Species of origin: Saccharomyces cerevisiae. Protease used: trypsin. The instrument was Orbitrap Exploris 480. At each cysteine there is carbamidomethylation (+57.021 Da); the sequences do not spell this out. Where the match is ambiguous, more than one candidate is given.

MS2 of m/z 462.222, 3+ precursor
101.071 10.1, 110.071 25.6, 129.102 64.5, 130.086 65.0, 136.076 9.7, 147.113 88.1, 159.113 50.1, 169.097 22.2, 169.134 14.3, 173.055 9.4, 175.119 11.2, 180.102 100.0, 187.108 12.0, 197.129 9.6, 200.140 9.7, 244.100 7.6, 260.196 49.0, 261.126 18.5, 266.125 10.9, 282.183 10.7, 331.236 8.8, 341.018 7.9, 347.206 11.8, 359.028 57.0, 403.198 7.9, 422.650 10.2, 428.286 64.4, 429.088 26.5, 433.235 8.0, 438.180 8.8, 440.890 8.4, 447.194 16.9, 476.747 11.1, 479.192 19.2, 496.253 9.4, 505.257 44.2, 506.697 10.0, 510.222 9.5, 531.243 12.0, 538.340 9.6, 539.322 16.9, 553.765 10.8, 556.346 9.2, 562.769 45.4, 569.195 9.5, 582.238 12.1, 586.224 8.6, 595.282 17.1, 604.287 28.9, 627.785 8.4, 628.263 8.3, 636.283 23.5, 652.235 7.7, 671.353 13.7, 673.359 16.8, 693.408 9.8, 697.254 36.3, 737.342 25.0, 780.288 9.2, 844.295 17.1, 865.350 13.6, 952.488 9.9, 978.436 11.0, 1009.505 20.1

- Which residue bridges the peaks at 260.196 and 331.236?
  The distance between the peaks is 71.040, which fits the residue mass of alanine (A), 71.037.

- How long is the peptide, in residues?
  A total of 13 residues.

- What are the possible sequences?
  IM[Oxidation]N[Deamidated]GSGDHQPALK
Match confidence: 0.99

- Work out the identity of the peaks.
    101.071 imm Q
  110.071 imm H
  129.102 y1-H2O
  130.086 y1-NH3
  147.113 y1
  169.097 PA internal
  173.055 N[Deamidated]G internal
  197.129 b2-CH4SO
  260.196 y2
  261.126 b2
  266.125 HQ internal
  282.183 PAL internal
  331.236 y3
  347.206 y6^2
  428.286 y4
  433.235 y8^2
  440.890 precursor-CH4SO^3
  476.747 y9^2
  479.192 b9^2
  496.253 y10-H2O^2
  505.257 y10^2
  539.322 y5-NH3
  553.765 y11-H2O^2
  556.346 y5
  562.769 y11^2
  604.287 y12-CH4SO^2
  627.785 y12-NH3^2
  636.283 y12^2
  693.408 y6
  952.488 y9
  1009.505 y10